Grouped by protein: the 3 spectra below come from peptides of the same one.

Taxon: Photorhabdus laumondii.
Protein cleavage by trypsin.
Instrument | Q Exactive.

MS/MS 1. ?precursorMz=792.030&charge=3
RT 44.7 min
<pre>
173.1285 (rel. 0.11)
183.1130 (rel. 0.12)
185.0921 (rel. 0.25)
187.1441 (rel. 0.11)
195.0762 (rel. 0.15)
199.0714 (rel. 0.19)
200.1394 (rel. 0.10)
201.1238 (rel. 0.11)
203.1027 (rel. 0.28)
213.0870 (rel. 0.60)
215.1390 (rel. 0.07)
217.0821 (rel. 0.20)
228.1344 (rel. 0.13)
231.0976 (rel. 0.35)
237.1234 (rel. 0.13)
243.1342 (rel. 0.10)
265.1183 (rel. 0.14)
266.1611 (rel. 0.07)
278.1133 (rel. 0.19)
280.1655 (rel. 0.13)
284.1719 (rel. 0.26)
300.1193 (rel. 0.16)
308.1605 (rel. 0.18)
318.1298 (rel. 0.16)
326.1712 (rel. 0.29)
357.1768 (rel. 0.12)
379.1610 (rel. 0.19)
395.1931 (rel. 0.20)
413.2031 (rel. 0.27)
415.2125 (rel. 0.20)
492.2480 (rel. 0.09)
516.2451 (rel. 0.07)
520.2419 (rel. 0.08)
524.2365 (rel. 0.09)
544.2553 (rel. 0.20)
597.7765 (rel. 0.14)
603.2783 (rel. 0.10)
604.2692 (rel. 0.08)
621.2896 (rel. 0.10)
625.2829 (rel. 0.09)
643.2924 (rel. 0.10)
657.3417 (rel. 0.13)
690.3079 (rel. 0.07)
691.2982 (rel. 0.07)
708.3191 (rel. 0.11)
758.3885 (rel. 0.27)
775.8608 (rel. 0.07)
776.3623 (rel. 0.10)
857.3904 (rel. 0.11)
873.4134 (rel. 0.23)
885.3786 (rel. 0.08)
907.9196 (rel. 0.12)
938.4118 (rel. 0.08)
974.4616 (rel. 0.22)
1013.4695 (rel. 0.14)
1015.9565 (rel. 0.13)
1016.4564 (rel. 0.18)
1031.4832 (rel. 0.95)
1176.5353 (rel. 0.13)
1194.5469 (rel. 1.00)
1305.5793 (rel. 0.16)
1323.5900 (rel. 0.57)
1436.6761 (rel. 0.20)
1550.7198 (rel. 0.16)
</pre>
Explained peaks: y2 +HK (284.1719) | y3 +M (415.2125) | y4 +E (544.2553) | y5 +L (657.3417) | y6 +T (758.3885) | y7 +D (873.4134) | y8 +T (974.4616) | y9 +G (1031.4832) | y9^2 (516.2451) | y10 +Y (1194.5469) | y10^2 (597.7765) | y11 +E (1323.5900) | y12 +L (1436.6761) | y13 +N (1550.7198) | y13^2 (775.8608) | y14^2 +Y (857.3904) | y15^2 +T (907.9196) | y17^2 +SE (1015.9565) | b2 +ET (231.0976) | b8 (938.4118) | y2-H2O (266.1611) | y9-H2O (1013.4695) | y10-H2O (1176.5353) | y11-H2O (1305.5793) | b2-H2O (213.0870) | b3-H2O (326.1712) | b4-H2O (413.2031) | b6-H2O (643.2924) | a2 (203.1027) | int(LS-CO) (173.1285) | int(LS-H2O) (183.1130) | int(TL-CO) (187.1441) | int(SE-H2O) (199.0714) | int(NL-CO) (200.1394) | int(LS) (201.1238) | int(TL) (215.1390) | int(SE) (217.0821) | int(NL) (228.1344) | int(TY-CO) (237.1234) | int(LE) (243.1342) | int(TY) (265.1183) | int(YN) (278.1133) | int(SET-H2O) (300.1193) | int(SET) (318.1298) | int(NLE) (357.1768) | int(TYN) (379.1610) | int(TYNL) (492.2480) | int(YNLE) (520.2419) | y13^2 isotope (776.3623) | y17^2 isotope (1016.4564)
Putative peptide: ETLSETYNLEYGTDTLEMHK
Confidence: very high

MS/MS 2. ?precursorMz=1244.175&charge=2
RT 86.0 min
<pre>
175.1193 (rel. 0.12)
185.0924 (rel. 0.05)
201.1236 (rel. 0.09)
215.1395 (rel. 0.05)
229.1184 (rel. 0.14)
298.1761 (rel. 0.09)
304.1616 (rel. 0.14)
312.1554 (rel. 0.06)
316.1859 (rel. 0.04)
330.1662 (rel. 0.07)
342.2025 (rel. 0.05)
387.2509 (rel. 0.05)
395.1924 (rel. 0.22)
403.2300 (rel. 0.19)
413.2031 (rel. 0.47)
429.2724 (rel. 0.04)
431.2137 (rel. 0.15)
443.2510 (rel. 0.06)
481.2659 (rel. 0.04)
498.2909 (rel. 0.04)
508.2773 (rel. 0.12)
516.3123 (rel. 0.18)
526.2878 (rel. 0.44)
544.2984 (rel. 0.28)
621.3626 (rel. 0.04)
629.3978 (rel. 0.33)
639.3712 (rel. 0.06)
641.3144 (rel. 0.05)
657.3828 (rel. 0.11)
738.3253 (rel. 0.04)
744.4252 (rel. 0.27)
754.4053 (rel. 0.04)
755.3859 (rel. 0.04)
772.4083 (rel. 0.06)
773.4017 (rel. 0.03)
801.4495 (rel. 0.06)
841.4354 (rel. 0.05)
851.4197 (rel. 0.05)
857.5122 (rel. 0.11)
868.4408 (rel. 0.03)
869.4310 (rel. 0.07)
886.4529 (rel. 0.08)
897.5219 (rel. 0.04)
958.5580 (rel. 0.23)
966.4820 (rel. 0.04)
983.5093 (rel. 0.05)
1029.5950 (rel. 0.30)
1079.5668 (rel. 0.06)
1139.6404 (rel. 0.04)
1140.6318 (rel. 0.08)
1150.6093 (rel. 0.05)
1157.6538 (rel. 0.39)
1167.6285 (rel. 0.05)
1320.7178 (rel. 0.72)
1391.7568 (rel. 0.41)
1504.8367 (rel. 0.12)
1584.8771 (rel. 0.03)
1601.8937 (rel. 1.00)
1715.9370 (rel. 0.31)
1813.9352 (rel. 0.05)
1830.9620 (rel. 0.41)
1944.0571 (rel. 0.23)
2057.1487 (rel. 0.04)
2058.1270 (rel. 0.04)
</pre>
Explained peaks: y1 +R (175.1193) | y2 +E (304.1616) | y3 +V (403.2300) | y4 +L (516.3123) | y5 +L (629.3978) | y6 +D (744.4252) | y7 +I (857.5122) | y8 +T (958.5580) | y9 +A (1029.5950) | y10 +Q (1157.6538) | y11 +Y (1320.7178) | y12 +A (1391.7568) | y13 +L (1504.8367) | y14 +P (1601.8937) | y14^2 (801.4495) | y15 +N (1715.9370) | y16 +D (1830.9620) | y17 +L (1944.0571) | b2 +DI (229.1184) | b3 +T (330.1662) | b4 +T (431.2137) | b5 +L (544.2984) | b6 +L (657.3828) | b7 +D (772.4083) | b8 +N (886.4529) | b9 +P (983.5093) | b11 +LA (1167.6285) | y10-H2O (1139.6404) | y10-NH3 (1140.6318) | y14-NH3 (1584.8771) | y16-NH3 (1813.9352) | b3-H2O (312.1554) | b4-H2O (413.2031) | b5-H2O (526.2878) | b6-H2O (639.3712) | b7-H2O (754.4053) | b8-H2O (868.4408) | b8-NH3 (869.4310) | b9-NH3 (966.4820) | b11-NH3 (1150.6093) | a2 (201.1236) | int(IT) (215.1395) | int(ITT-H2O) (298.1761) | int(ITT) (316.1859) | int(LLD) (342.2025) | int(ITTL) (429.2724) | int(TLLD) (443.2510) | b7 isotope (773.4017)
Putative peptide: DITTLLDNPLAYQATIDLLVER
Confidence: very high

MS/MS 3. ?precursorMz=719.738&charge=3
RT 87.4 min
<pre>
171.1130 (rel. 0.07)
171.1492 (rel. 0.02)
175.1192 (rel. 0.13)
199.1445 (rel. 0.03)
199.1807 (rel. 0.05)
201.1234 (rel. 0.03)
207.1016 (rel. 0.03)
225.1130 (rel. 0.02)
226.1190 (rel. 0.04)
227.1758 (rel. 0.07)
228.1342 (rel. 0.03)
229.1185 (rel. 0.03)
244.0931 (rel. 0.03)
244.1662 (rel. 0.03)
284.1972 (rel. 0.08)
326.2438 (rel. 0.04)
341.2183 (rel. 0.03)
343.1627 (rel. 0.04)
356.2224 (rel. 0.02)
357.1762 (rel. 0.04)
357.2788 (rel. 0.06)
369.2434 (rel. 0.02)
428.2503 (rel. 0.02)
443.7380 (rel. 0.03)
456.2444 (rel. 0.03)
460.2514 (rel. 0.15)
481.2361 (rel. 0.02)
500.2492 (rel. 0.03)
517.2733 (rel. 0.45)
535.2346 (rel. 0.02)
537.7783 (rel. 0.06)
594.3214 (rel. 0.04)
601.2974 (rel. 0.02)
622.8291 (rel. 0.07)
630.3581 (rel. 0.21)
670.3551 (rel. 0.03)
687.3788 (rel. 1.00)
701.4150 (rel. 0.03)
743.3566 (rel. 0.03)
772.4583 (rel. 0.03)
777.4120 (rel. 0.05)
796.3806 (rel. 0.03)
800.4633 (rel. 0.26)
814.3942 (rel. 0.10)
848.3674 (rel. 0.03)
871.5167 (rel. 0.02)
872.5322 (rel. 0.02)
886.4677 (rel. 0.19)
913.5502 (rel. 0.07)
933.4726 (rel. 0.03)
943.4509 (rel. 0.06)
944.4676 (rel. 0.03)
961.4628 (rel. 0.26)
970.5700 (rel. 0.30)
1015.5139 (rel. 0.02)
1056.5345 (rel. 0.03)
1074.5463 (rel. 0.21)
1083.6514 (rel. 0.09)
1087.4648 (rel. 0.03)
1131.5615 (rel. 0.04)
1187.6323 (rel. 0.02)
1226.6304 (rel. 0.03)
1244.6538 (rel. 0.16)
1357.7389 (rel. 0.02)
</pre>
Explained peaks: y1 +R (175.1192) | y4 +GVE (460.2514) | y5 +G (517.2733) | y6 +L (630.3581) | y7 +G (687.3788) | y8 +L (800.4633) | y9 +L (913.5502) | y10 +G (970.5700) | y11 +I (1083.6514) | b2 +LG (171.1130) | b3 +G (228.1342) | b4 +E (357.1762) | b5 +V (456.2444) | b8 +SEA (743.3566) | b9 +A (814.3942) | b10 +F (961.4628) | b11 +I (1074.5463) | b12 +I (1187.6323) | b13 +G (1244.6538) | b14 +L (1357.7389) | y5-NH3 (500.2492) | y7-NH3 (670.3551) | b9-H2O (796.3806) | b10-H2O (943.4509) | b11-H2O (1056.5345) | a5 (428.2503) | a10 (933.4726) | int(II-CO) (199.1807) | int(EV-CO) (201.1234) | int(II) (227.1758) | int(EV) (229.1185) | int(GGE) (244.0931) | int(IIG) (284.1972) | int(GLLG) (341.2183) | int(GGEV) (343.1627) | b10-H2O isotope (944.4676)
Putative peptide: LGGEVSEAAFIIGLLGLGGVER
Confidence: very high

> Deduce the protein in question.
Adenine phosphoribosyltransferase (apt, Q7N0N9).

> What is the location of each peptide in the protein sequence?
DITTLLDNPLAYQATIDLLVER (30-51), ETLSETYNLEYGTDTLEMHK (94-113), LGGEVSEAAFIIGLLGLGGVER (145-166).

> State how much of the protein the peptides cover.
64 out of 183 residues (35%).